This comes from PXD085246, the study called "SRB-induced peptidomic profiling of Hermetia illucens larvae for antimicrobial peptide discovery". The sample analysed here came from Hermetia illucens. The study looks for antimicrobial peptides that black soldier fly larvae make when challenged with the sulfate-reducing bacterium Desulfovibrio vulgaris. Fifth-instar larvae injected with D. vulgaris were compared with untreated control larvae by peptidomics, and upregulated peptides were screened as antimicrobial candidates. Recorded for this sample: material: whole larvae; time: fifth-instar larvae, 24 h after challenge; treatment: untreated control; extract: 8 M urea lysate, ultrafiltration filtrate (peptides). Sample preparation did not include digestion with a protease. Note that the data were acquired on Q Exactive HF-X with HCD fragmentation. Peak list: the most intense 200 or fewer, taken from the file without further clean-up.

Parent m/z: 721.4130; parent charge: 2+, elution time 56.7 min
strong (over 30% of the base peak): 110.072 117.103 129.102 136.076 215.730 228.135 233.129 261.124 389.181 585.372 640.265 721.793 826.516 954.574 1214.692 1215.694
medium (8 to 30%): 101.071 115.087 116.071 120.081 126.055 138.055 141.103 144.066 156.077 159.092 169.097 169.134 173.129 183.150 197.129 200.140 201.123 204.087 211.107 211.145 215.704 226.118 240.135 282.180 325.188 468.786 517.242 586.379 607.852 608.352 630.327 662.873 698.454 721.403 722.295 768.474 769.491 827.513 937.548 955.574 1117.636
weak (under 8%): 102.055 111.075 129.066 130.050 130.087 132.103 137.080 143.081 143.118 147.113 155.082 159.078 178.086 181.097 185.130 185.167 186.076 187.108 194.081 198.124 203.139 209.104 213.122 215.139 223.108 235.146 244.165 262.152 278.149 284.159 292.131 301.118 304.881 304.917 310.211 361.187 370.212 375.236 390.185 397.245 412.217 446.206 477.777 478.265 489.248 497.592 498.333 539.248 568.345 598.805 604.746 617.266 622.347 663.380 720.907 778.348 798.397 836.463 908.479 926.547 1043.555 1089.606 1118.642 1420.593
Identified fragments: imm. Q at 101.071; imm. Y at 136.076; imm. Y isotope at 137.080; a2 at 200.140; b2-NH3 at 211.107; b2 at 228.135; y2 at 262.152; int. AIP at 282.180; b3 at 325.188; y3 at 375.236; int. QPY at 389.181; int. QPY isotope at 390.185; int. PYQG at 446.206; y9-H2O++ at 468.786; int. QPYQ at 517.242; y5-NH3 at 568.345; y5 at 585.372; y5 isotope at 586.379; y11++ at 607.852; y11++ isotope at 608.352; int. PYQGAI at 630.327; y12-H2O++ at 662.873; y12-H2O++ isotope at 663.380; y6 at 698.454; y7 at 769.491; y8 at 826.516; y8 isotope at 827.513; y9-NH3 at 937.548; y9 at 954.574; y9 isotope at 955.574; y10 at 1117.636; y10 isotope at 1118.642; y11 at 1214.692; y11 isotope at 1215.694
Putative peptide: VQPYQGAIPIIRS
Chance of being right: 0.99
PTMs: none | Formula: C66H108N18O18 | Mass error: +1.8 ppm | Share of listed intensity explained: 44% | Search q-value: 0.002 | From protein: Uncharacterized protein (HERILL_LOCUS135, A0A7R8YNW2) | Position in protein: 17-29 | Species: Hermetia illucens